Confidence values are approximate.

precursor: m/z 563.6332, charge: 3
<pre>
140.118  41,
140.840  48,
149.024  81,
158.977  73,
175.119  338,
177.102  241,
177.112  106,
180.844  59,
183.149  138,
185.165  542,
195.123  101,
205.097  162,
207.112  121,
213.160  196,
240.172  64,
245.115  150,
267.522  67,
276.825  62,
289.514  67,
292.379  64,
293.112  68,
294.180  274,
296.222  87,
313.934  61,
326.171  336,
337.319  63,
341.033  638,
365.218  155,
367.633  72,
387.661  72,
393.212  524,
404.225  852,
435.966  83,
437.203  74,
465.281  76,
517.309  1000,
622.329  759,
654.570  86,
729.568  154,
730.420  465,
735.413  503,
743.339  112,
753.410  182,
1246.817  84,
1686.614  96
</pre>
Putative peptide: LVEPLDYENVITQR
Posterior probability: 90%
Elemental formula: C75H121N19O25
Calculated monoisotopic mass: 1687.8781 Da
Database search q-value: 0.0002
Protein: Dedicator of cytokinesis protein 11 (Dock11, A2AF47)
Species: Mus musculus
Neutral mass: 1687.878 Da
Residues whose order the peaks leave open: L1-V2, E3-E8, N9-V10, T12-Q13
Peak assignments: y1 175.119; a2 185.165; b2 213.160; int. VEP 326.171; y3 404.225; y4 517.309; y6 730.420

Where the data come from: Sample from Mus musculus. Conditions of this sample: material: RNA pull-down eluate from differentiated neuronal cell lysate; extract: desthiobiotinylated RNA affinity purification. The protease used was trypsin. Acquisition was done on Q Exactive HF. Note that fragments of known charge are reported as if singly charged.